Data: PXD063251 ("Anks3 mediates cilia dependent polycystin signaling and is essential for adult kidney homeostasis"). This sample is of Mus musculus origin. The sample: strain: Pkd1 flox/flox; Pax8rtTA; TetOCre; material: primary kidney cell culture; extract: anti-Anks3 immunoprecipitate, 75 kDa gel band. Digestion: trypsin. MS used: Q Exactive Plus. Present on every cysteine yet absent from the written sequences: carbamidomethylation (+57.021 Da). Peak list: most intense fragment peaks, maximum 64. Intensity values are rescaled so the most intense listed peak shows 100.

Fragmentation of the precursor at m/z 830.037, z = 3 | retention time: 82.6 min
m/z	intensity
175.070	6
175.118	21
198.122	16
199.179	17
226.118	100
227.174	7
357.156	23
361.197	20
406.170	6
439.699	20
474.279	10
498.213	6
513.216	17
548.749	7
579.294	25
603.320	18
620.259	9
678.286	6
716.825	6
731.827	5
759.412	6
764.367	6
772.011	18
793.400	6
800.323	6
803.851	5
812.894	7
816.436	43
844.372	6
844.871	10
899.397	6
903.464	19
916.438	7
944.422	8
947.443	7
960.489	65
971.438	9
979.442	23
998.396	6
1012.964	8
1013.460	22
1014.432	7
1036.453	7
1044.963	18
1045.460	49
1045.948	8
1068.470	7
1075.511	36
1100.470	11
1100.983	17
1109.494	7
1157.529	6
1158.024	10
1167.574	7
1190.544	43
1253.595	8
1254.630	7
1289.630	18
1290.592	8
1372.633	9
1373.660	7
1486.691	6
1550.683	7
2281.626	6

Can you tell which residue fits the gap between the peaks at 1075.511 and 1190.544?
The spacing comes out at 115.033. That corresponds to aspartate (D), residue mass 115.027.

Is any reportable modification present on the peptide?
Yes, this peptide carries oxidation on M11.

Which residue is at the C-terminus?
Arginine, symbol R.

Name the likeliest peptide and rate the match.
SSPQMAAQHNM(ox)VDDGSGGVEIWR
Confidence in the match: 98%

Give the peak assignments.
b2 175.07, y1 175.12, int PQ-CO 198.12, int PQ 226.12, int PQM 357.16, y2 361.20, y3 474.28, int HNM(ox)V 498.21, b5-H2O 513.22, y4 603.32, y6 759.41, y21³⁺ 772.01, y7 816.44, y15²⁺ 844.37, y15²⁺ 13C 844.87, y16-H2O²⁺ 899.40, y8 903.46, y18-CH4SO²⁺ 947.44, y9 960.49, y18²⁺ 979.44, y19-CH4SO²⁺ 1012.96, y19-NH3²⁺ 1036.45, y19²⁺ 1044.96, y10 1075.51, y20-NH3²⁺ 1100.47, y21²⁺ 1157.53, y21²⁺ 13C 1158.02, y11 1190.54, y14-CH4SO 1486.69, y14 1550.68